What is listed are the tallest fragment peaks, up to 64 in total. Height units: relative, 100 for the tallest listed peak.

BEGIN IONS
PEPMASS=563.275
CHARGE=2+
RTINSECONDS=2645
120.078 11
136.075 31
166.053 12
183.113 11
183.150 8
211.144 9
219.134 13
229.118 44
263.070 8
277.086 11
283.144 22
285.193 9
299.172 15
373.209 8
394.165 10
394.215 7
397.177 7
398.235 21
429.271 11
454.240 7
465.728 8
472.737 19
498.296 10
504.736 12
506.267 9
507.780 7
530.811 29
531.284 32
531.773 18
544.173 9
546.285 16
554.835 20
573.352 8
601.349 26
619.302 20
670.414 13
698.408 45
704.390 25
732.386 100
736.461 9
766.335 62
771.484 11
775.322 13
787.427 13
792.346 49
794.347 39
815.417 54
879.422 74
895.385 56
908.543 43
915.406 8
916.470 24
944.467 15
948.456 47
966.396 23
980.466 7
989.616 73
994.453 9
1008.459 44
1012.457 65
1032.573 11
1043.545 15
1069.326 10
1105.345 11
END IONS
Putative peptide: IPRSFMM[+15.9949]EV (99%)
Monoisotopic mass: 1124.5358 Da | Intensity explained: 40% | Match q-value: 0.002 | Protein: E3 ubiquitin-protein ligase RBBP6 (RBBP6, Q7Z6E9) | Location: 194-202 | Organism: Homo sapiens | Observed mass: 1124.535 Da | Residues the ladder does not order: R3-F5
Marked peaks:
y3+ 394.165
y7+ 915.406
y8+ 1012.457
b2+ 211.144
b5+ 601.349
b6+ 732.386
b7+ 879.422
b8+ 1008.459
b8++ 504.736
y2-H2O+ 229.118
y8-CH4SO+ 948.456
y8-H2O+ 994.453
b8-CH4SO+ 944.467
a2+ 183.150
a5+ 573.352
a6+ 704.390
a8+ 980.466
int PRSFM 619.302
int PRSFMM[+15.9949] 766.335
Probable second peptide in the scan: HPRPPIPLSL [z=2] - y2+ 219.134, y4+ 429.271, b6+ 698.408, y7+ 736.461, b8+ 908.543, y9+ 989.616

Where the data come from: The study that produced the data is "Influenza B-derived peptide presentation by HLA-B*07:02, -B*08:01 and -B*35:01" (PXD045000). Organism: Homo sapiens. Recorded for this sample: strain: C1R.B*07:02; material: B-lymphoblastoid cells; genotype: transfected with HLA-B*07:02; treatment: uninfected; extract: HLA class I peptides immunopurified with W6/32 antibody; fraction: pool 5. The workflow contained no protease digestion step. Instrument = Q Exactive.